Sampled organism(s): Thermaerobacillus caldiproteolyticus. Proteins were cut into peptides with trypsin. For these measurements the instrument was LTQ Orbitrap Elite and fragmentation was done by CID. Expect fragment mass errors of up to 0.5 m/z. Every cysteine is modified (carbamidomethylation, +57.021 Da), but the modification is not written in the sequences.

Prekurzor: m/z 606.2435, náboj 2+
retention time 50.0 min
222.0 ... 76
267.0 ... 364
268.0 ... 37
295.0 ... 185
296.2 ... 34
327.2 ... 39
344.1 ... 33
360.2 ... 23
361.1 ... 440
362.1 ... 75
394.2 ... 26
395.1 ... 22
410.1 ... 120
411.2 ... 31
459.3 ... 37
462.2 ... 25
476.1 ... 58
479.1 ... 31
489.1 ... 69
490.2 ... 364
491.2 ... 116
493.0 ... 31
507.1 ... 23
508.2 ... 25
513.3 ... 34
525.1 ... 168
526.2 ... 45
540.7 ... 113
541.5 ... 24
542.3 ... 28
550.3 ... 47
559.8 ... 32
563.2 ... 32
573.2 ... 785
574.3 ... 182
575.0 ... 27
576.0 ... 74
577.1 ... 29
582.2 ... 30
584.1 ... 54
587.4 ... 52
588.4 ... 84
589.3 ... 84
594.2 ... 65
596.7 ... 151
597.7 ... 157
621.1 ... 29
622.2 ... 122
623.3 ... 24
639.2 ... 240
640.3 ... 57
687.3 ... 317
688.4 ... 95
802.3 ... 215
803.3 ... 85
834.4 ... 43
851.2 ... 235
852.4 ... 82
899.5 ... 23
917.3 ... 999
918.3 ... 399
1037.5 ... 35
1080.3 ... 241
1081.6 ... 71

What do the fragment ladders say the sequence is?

The uncharged mass of the precursor at m/z 606.2435 (2+) is 1210.472 Da.

y ions read from the C-terminal end; the starting point is water plus a proton (19.018):
y2 361.1: +342.1 = a gap consistent with R + W
y3 476.1: +115.0 = D
y4 573.2: +97.1 = P
y5 687.3: +114.1 = N
y6 802.3: +115.0 = D
y7 917.3: +115.0 = D
y8 1080.3: +163.0 = Y
From the last y ion to the whole peptide (MH+): 131.2 = M

From a start of one proton (1.007), the b ions read from the N-terminal end:
b2 295.0: +294.0 = a gap consistent with F + F, or F + M(+15.99), or M + Y, or M(+15.99) + M(+15.99)
b3 410.1: +115.1 = D
b4 525.1: +115.0 = D
b5 639.2: +114.1 = N
b7 851.2: +212.0 = a gap consistent with D + P, or L/I + V
Whole peptide (MH+, less water) minus the last b ion: 342.3 = a gap consistent with R + W

From these steps alone: MYDDNPD<342.1>.

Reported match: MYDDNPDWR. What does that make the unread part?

WR accounts for the 342.1 gap (calc. 342.180).
The peptide's calculated mass is 1210.471 Da.

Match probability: 99%
What each peak is: 267.0 is a2; 295.0 is b2; 361.1 is y2; 362.1 is y2 13C; 410.1 is b3; 411.2 is b3 13C; 476.1 is y3; 507.1 is b4-H2O; 525.1 is b4; 526.2 is b4 13C; 540.7 is y8²⁺; 573.2 is y4; 574.3 is y4 13C; 621.1 is b5-H2O; 622.2 is b5-NH3; 623.3 is b5-NH3 13C; 639.2 is b5; 640.3 is b5 13C; 687.3 is y5; 688.4 is y5 13C; 802.3 is y6; 803.3 is y6 13C; 851.2 is b7; 852.4 is b7 13C; 917.3 is y7; 918.3 is y7 13C; 1080.3 is y8